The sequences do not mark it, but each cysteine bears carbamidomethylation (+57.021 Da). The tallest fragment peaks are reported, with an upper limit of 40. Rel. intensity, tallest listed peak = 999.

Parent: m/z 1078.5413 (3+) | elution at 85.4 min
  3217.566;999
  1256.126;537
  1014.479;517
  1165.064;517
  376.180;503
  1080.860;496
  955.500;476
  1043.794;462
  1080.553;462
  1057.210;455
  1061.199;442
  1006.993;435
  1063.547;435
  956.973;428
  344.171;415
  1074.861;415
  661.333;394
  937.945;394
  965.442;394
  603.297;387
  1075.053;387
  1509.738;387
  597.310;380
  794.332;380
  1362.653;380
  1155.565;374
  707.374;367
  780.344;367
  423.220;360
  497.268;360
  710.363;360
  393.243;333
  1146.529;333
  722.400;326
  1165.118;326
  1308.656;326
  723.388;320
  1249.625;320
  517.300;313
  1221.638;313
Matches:
1. TDFLEGMLSTNVTVYQIVNSNLAQTAEFK	60%
Fragment annotation: y3 at 423.220; y11-17^2 at 603.297; y12^2 at 661.333; b7 at 794.332; y21-17^2 at 1155.565

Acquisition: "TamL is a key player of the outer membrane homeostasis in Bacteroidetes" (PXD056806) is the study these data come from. The specimen is from Flavobacterium johnsoniae. Experimental condition: medium: CYE medium. Digestion protease: trypsin. The mass spectrometer used for acquisition was timsTOF Pro.